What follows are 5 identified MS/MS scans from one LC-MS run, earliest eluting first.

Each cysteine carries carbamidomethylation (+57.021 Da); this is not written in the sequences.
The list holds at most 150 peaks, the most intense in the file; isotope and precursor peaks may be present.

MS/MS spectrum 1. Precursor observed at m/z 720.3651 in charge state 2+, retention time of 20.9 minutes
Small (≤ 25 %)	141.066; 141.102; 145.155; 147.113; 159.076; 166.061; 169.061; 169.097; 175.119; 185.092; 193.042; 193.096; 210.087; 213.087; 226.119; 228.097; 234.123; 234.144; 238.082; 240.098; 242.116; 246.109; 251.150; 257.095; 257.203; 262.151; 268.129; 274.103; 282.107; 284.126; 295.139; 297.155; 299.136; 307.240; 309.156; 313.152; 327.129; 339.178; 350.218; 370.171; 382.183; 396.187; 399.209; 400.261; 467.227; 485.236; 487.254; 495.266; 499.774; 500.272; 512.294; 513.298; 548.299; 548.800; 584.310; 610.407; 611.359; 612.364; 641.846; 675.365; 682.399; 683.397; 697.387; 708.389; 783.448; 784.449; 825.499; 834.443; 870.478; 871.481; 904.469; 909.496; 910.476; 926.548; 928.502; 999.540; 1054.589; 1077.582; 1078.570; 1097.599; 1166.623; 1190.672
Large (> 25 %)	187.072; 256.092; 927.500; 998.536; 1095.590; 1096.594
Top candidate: DASAPAGSTAVIHSR, 0.99
PTMs: none | Explained intensity: 85% | Neutral mass: 1438.716 Da | Termini: one end was not made by the enzyme
Annotation:
m/z 141.102: internal AP-CO
m/z 159.076: a2
m/z 169.061: b2-H2O
m/z 169.097: internal AP
m/z 175.119: y1
m/z 187.072: b2
m/z 226.119: internal PAG
m/z 246.109: a3
m/z 251.150: internal IH
m/z 256.092: b3-H2O
m/z 257.095: b3-H2O iso1
m/z 262.151: y2
m/z 274.103: b3
m/z 297.155: internal APAG
m/z 313.152: internal PAGS
m/z 327.129: b4-H2O
m/z 350.218: internal VIH
m/z 382.183: y3-NH3
m/z 399.209: y3
m/z 485.236: internal PAGSTA
m/z 495.266: y4-NH3
m/z 499.774: y10 2+
m/z 500.272: y10 2+ iso1
m/z 512.294: y4
m/z 513.298: y4 iso1
m/z 548.299: y11 2+
m/z 548.800: y11 2+ iso1
m/z 611.359: y5
m/z 612.364: y5 iso1
m/z 682.399: y6
m/z 683.397: y6 iso1
m/z 783.448: y7
m/z 784.449: y7 iso1
m/z 870.478: y8
m/z 871.481: y8 iso1
m/z 909.496: y9-H2O
m/z 910.476: y9-NH3
m/z 927.500: y9
m/z 928.502: y9 iso1
m/z 998.536: y10
m/z 999.540: y10 iso1
m/z 1077.582: y11-H2O
m/z 1078.570: y11-NH3
m/z 1095.590: y11
m/z 1096.594: y11 iso1
m/z 1097.599: y11 iso2
m/z 1166.623: y12

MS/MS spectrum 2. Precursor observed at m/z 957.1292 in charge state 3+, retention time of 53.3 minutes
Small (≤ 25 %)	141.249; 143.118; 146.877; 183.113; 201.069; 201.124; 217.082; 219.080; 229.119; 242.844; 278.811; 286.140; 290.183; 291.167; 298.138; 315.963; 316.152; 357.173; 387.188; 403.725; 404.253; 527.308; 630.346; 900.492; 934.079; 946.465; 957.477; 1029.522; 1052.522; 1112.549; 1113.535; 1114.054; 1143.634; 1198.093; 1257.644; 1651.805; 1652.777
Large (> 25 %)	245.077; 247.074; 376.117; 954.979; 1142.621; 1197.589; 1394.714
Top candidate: MDEVGLDTVASVEQHDLERNPELGSK with an M+1 precursor, 0.99
PTMs: none | Explained intensity: 77% | Neutral mass: 2868.366 Da (M+1 peak)
Annotation:
m/z 183.113: internal TV-H2O
m/z 201.124: internal TV
m/z 217.082: internal DT
m/z 219.080: a2
m/z 229.119: internal EV
m/z 245.077: internal DE
m/z 247.074: b2
m/z 286.140: internal EVG
m/z 291.167: y3
m/z 298.138: internal DTV-H2O
m/z 316.152: internal DTV
m/z 376.117: b3
m/z 387.188: internal GLDT
m/z 404.253: y4
m/z 630.346: y6
m/z 900.492: y8
m/z 946.465: y17-NH3 2+
m/z 954.979: y17 2+
m/z 1029.522: y9
m/z 1112.549: y20 2+
m/z 1142.621: y10
m/z 1143.634: y10 iso1
m/z 1197.589: y22 2+
m/z 1198.093: y22 2+ iso1
m/z 1257.644: y11
m/z 1394.714: y12
m/z 1651.805: y14

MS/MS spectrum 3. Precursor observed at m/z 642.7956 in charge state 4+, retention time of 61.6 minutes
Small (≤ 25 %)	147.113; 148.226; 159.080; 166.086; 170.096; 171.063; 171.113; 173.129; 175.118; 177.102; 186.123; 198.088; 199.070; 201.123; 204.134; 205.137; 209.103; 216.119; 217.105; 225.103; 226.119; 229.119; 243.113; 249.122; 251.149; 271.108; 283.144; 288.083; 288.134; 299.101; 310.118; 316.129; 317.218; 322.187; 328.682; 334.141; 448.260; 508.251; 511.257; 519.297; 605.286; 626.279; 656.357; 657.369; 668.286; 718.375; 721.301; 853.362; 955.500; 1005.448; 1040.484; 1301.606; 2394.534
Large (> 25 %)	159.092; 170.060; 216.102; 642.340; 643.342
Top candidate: WEGFYNDKDLGGACGEIHAMLGK, 0.90
PTMs: only the fixed ones | Explained intensity: 25% | Neutral mass: 2567.153 Da | Termini: one end was not made by the enzyme
Annotation:
m/z 147.113: y1
m/z 159.092: immonium W
m/z 186.123: y2-H2O
m/z 204.134: y2
m/z 205.137: y2 iso1
m/z 216.119: y4-NH3 2+
m/z 288.134: a2
m/z 316.129: b2
m/z 317.218: y3
m/z 322.187: internal IHA
m/z 328.682: y6 2+
m/z 334.141: internal EGF
m/z 448.260: y4
m/z 519.297: y5
m/z 656.357: y6
m/z 955.500: y9

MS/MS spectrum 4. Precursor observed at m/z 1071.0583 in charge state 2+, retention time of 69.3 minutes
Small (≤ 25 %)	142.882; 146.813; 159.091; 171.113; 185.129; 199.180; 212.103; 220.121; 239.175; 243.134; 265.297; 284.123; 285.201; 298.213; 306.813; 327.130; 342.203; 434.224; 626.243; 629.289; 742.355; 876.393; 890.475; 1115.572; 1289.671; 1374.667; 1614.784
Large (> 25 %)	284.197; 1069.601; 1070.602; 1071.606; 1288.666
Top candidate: VALLEPNDPSDVTEIIGTEK with an M+1 precursor, 0.90
PTMs: none | Explained intensity: 44% | Neutral mass: 2140.102 Da (M+1 peak)
Annotation:
m/z 171.113: b2
m/z 185.129: internal AL
m/z 212.103: internal PN
m/z 243.134: internal LE
m/z 284.197: b3
m/z 285.201: b3 iso1
m/z 298.213: internal ALL
m/z 327.130: internal PND
m/z 434.224: y4
m/z 626.243: internal PNDPSD
m/z 890.475: y8
m/z 1288.666: y12
m/z 1289.671: y12 iso1
m/z 1614.784: y15

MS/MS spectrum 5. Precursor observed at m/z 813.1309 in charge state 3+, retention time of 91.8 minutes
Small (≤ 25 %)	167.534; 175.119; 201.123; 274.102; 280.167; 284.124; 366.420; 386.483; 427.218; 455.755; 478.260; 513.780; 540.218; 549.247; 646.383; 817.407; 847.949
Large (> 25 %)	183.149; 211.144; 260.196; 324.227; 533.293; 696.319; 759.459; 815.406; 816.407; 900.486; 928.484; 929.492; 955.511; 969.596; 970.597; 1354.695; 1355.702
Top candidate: TRFPPSELPLSELPLLISGELK with an M+1 precursor, 0.90
PTMs: none | Explained intensity: 72% | Neutral mass: 2436.371 Da (M+1 peak)
Annotation:
m/z 183.149: internal LP-CO
m/z 201.123: internal LS
m/z 211.144: internal LP
m/z 260.196: y2
m/z 274.102: internal SGE
m/z 324.227: internal LPL
m/z 427.218: internal PSEL
m/z 533.293: y5
m/z 759.459: y7
m/z 815.406: b7
m/z 816.407: b7 iso1
m/z 817.407: b7 iso2
m/z 900.486: a8
m/z 928.484: b8
m/z 929.492: b8 iso1
m/z 969.596: y9
m/z 970.597: y9 iso1
m/z 1354.695: b12
m/z 1355.702: b12 iso1

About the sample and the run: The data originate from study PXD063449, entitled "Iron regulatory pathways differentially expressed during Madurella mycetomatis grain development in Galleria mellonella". Biological source: Madurella mycetomatis. Madurella mycetomatis grain formation was studied in a Galleria mellonella larval infection model by transcriptomics. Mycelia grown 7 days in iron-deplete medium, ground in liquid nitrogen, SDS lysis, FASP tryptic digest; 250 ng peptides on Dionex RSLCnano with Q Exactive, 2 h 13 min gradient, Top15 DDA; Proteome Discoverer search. The sample: strain: MM55; material: mycelia; treatment: iron limitation; time: 7 days; medium: iron-deplete yeast nitrogen base with glucose and glutamine, pH 6.5; extract: SDS lysate, FASP tryptic digest. Enzyme used for proteolysis: trypsin. MS instrument: Q Exactive | fragmentation: HCD.